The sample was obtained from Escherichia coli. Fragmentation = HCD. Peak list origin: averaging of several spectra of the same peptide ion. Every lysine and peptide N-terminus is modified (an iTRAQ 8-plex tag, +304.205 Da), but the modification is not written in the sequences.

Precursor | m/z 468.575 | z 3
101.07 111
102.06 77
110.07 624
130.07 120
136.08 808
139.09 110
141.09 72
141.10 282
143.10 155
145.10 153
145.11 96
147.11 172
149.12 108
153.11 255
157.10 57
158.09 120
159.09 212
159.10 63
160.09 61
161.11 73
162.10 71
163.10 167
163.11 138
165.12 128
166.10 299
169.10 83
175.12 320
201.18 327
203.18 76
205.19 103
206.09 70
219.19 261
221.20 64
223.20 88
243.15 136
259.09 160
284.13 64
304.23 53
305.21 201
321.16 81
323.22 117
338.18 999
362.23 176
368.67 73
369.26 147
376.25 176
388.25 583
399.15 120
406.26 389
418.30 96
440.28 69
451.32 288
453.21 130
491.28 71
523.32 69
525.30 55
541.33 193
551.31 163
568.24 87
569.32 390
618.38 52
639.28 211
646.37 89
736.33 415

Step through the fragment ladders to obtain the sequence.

The precursor is at m/z 468.575, its charge is 3+, and its neutral mass is 1402.703 Da.

y-ion ladder, read starting at the C-terminus, from H2O plus a proton (19.018):
y1 175.12: +156.10 = R
y2 338.18: +163.06 = Y
y3 453.21: +115.03 = D
y4 568.24: +115.03 = D
y5 639.28: +71.04 = A
y6 736.33: +97.05 = P
What remains between the final y ion and the whole peptide (MH+)? 667.38 = an open gap

The b series goes from the N-terminus, and its starting value is a proton (1.007):
b1 406.26: +405.25 = T with the terminal +304.21
b2 569.32: +163.06 = Y

b 569.32 plus y 736.33 differs from the neutral mass plus two protons by 99.07 = V

The peptide assignment is TYVPADDYR, for which the calculated mass is 1402.704 Da.

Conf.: 0.99
Peak assignments:
338.18 → y2
136.08 → imm. Y
736.33 → y6
569.32 → b2
406.26 → b1
175.12 → y1
639.28 → y5
305.21 → tag ion
541.33 → a2
551.31 → b2-H2O
453.21 → y3
399.15 → internal PADD
158.09 → y1-NH3
568.24 → y4
321.16 → y2-NH3
368.67 → y6++
284.13 → internal PAD